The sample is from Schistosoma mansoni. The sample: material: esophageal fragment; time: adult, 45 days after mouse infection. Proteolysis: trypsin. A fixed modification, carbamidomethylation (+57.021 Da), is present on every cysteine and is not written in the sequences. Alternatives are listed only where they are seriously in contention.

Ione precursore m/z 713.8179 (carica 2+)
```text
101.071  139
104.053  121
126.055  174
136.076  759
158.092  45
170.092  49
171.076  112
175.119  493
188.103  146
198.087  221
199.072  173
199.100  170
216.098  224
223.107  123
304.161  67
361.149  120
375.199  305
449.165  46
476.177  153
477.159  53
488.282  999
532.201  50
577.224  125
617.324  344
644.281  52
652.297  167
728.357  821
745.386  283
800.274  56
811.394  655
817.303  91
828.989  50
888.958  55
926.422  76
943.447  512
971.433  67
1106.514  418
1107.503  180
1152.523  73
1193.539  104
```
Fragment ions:
375.199  y3 +NNK
488.282  y4 +L
199.072  b2 +[-17.0265]-QS
171.076  a2
101.071  Q immonium
136.076  Y immonium
Best hit: [-17.0265]-QSFYDEWLNNK (strong, 90%)
PTMs: cyclisation to pyroglutamate on the N-terminus
Formula: C66H87N15O21
Monoisotopic mass: 1425.6201 Da
Mass error: +0.8 ppm
Intensity explained: 28%
Precursor neutral mass: 1425.621 Da